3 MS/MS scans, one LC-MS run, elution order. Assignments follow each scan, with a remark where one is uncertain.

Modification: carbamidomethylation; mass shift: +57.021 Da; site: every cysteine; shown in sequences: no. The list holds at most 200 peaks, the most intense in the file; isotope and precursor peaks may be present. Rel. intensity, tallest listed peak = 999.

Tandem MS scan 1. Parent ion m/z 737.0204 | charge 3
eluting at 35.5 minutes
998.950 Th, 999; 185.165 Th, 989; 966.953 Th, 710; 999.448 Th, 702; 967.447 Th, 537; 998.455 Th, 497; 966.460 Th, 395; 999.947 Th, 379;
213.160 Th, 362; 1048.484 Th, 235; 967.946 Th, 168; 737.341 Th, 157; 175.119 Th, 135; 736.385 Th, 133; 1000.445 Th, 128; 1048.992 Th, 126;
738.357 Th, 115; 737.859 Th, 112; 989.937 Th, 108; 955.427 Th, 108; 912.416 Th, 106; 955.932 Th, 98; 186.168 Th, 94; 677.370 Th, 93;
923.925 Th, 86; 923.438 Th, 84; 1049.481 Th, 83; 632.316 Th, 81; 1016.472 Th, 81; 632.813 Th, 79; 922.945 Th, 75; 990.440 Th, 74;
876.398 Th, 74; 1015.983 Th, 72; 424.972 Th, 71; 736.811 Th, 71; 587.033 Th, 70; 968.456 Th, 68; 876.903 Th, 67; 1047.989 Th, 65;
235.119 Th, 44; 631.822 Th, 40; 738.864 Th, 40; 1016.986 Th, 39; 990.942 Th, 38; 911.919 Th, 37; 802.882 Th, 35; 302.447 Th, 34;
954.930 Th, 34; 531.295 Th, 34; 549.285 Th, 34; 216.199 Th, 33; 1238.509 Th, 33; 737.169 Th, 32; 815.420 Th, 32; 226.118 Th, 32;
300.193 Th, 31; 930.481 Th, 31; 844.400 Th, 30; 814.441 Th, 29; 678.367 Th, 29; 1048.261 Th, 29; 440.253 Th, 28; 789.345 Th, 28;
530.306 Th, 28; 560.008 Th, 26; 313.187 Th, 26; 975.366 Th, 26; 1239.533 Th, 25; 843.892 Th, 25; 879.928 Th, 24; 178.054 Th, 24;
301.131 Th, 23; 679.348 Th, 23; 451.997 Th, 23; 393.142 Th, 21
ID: IVSSAM(+15.99)EPDREYHFGQ(+0.98)AVR
Match confidence: 50%
Alternatives: IVSSAM(+15.99)EPDR(+0.98)EYHFGQAVR, 25%; other, 25%
Same sequence; the site is what is uncertain.
Neutral mass: 2208.039 Da
Ions assigned (top candidate): 175.119 -> y1, 185.165 -> a2, 186.168 -> a2 isotope, 213.160 -> b2, 300.193 -> b3, 301.131 -> int(YH), 440.253 -> b5-H2O, 531.295 -> y5, 632.316 -> y10^2, 632.813 -> y10^2 isotope, 802.882 -> y13^2, 815.420 -> y7, 844.400 -> y14-CH4SO^2, 876.398 -> y14^2, 876.903 -> y14^2 isotope, 911.919 -> y15^2, 923.438 -> y16-CH4SO^2, 955.427 -> y16^2, 955.932 -> y16^2 isotope, 966.953 -> y17-CH4SO^2, 967.447 -> y17-CH4SO^2 isotope, 967.946 -> y17-CH4SO^2 2nd isotope, 968.456 -> y17-CH4SO^2 3rd isotope, 989.937 -> y17-H2O^2, 990.440 -> y17-H2O^2 isotope, 990.942 -> y17-H2O^2 2nd isotope, 998.950 -> y17^2, 999.448 -> y17^2 isotope, 999.947 -> y17^2 2nd isotope, 1000.445 -> y17^2 3rd isotope, 1048.484 -> y18^2, 1048.992 -> y18^2 isotope

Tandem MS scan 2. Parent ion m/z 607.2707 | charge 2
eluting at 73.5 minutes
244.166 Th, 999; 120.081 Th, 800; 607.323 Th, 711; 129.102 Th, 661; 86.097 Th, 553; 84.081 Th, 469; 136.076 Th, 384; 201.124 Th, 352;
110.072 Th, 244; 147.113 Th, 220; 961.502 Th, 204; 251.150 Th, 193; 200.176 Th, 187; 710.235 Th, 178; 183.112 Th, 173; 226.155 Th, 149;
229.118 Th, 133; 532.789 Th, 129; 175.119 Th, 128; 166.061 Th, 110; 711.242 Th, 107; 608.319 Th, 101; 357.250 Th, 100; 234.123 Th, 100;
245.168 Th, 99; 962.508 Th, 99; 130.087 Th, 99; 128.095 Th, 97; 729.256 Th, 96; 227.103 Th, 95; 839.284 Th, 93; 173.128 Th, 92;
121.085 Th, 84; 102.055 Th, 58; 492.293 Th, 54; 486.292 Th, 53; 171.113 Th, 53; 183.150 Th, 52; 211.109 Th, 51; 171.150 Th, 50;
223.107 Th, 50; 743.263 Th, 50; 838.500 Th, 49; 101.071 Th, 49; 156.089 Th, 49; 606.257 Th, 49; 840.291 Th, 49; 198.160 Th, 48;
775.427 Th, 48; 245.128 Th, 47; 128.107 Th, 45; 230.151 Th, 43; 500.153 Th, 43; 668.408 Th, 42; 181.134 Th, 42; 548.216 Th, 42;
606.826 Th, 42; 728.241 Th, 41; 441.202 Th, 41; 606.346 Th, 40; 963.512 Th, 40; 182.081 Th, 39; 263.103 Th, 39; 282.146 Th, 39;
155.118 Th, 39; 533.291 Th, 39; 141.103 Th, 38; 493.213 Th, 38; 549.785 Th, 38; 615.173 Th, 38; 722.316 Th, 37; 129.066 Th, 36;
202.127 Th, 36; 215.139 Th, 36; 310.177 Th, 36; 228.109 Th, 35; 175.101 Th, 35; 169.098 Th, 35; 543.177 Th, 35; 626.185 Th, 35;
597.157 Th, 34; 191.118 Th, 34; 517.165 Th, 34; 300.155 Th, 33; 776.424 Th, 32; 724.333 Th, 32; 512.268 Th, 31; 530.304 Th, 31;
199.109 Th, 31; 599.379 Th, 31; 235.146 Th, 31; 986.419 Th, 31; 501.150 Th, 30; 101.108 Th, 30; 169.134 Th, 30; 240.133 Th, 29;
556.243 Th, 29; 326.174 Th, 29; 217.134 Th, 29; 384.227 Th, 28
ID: EVAFDLEIPK plus an iron(III) ion in place of three protons (+52.911 Da), site not determined
Match confidence: 90%
Neutral mass: 1212.527 Da
Ions assigned: 84.081 -> K-NH3 immonium, 86.097 -> L/I immonium, 101.108 -> K immonium, 102.055 -> a1, 120.081 -> F immonium, 121.085 -> F immonium isotope, 129.102 -> y1-H2O, 130.087 -> y1-NH3, 147.113 -> y1, 171.113 -> int(VA), 201.124 -> a2, 202.127 -> a2 isotope, 211.109 -> b2-H2O, 226.155 -> y2-H2O, 229.118 -> b2, 244.166 -> y2, 245.168 -> y2 isotope, 282.146 -> b3-H2O, 300.155 -> b3, 357.250 -> y3, 486.292 -> y4, 493.213 -> y8^2, 597.157 -> b5-H2O, 599.379 -> y5, 710.235 -> b6-H2O, 711.242 -> b6-H2O isotope, 728.241 -> b6, 839.284 -> b7-H2O, 840.291 -> b7-H2O isotope

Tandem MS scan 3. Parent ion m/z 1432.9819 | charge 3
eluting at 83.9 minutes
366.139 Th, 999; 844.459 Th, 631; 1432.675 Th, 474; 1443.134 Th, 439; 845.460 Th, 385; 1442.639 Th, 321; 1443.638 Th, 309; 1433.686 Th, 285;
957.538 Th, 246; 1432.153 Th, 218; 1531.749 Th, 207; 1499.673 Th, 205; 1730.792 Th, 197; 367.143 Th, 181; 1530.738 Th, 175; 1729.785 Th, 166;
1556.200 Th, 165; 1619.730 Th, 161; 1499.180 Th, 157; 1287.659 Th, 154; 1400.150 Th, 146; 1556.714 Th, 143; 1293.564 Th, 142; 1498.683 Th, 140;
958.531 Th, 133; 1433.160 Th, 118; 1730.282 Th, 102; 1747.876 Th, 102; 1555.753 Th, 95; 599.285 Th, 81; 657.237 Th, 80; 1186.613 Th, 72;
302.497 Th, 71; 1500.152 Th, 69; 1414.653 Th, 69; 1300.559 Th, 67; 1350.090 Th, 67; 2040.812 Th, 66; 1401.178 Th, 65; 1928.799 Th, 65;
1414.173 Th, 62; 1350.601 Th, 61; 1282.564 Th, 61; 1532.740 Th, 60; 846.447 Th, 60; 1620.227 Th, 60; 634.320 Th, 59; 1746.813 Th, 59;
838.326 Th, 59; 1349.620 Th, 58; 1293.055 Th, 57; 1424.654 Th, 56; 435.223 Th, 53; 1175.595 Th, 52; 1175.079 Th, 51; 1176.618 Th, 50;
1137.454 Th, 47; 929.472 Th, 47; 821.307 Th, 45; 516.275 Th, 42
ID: AVYTCNEGYQLLGEIN(+0.98)YRECDTDGWTNDIPICEVVK isolated at M+1
Match confidence: 85%
Alternatives: AVYTCN(+0.98)EGYQLLGEIN(+0.98)YRECDTDGWTNDIPICEVVK, 5%
The extra dalton could be deamidation or an isotope peak.
Modified residues: deamidation on N16
Matched intensity: 49%
Neutral mass: 4295.924 Da (M+1 peak)
Ions assigned (top candidate): 435.223 -> b4, 599.285 -> int(PICEV), 634.320 -> y5, 821.307 -> b7-NH3, 838.326 -> b7, 844.459 -> y7, 845.460 -> y7 isotope, 957.538 -> y8, 1186.613 -> y10, 1282.564 -> b11-NH3, 1287.659 -> y11, 1293.055 -> y21^2, 1293.564 -> y21^2 isotope, 1349.620 -> y22^2, 1442.639 -> y24^2, 1443.134 -> y24^2 isotope, 1443.638 -> y24^2 2nd isotope, 1530.738 -> y13, 1531.749 -> y13 isotope, 1532.740 -> y13 2nd isotope, 1555.753 -> y26^2, 1619.730 -> y27^2, 1620.227 -> y27^2 isotope, 1729.785 -> y29^2, 1730.282 -> y29^2 isotope, 1730.792 -> y29^2 2nd isotope, 1746.813 -> y15

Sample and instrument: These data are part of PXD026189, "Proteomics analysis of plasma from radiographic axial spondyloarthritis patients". Sample: Homo sapiens. The sample: material: depleted plasma; treatment: adalimumab; clinical group: axial spondyloarthritis, non-responder. enzyme=trypsin. MS instrument: Q Exactive HF.